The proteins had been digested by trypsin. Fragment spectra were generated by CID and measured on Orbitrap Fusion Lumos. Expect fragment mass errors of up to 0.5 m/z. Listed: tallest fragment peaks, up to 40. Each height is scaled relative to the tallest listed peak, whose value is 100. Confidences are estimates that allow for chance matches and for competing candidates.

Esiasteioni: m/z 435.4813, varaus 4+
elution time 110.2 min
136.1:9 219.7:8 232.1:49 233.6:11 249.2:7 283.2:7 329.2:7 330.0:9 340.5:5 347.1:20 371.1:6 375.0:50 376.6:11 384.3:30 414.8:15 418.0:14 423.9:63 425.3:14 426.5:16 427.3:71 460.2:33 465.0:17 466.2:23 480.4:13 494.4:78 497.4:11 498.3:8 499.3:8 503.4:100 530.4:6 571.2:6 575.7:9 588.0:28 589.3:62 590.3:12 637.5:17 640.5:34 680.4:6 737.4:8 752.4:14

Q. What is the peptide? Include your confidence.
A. [TMT6plex]-VHVDGHLYELDGR (99%)

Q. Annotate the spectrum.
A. 503.4 b11^3+, 494.4 b7^2+, 427.3 b9^3+, 589.3 y5, 232.1 y2, 640.5 b9^2+, 460.2 y4, 384.3 b8^3+, 588.0 y10^2+, 466.2 b2, 347.1 y3, 637.5 y11^2+, 465.0 b10^3+ or y12-18^3+, 752.4 y6, 590.3 y5 13C, 376.6 y6^2+, 233.6 b2^2+, 575.7 b8^2+, 136.1 immonium Y, 737.4 b5, 329.2 b1, 283.2 b3^2+, 680.4 b4, 571.2 y5-18, 530.4 y9^2+

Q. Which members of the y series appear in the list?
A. y2, y3, y4, y5, y6, y9, y10 and y11.

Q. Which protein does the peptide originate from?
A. Ubiquitin carboxyl-terminal hydrolase isozyme L3 (Uchl3, Q91Y78), residues 174 to 186; number of other genes with the same peptide: 1.

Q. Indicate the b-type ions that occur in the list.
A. b1, b2, b3, b4, b5, b7, b8, b9 and b11.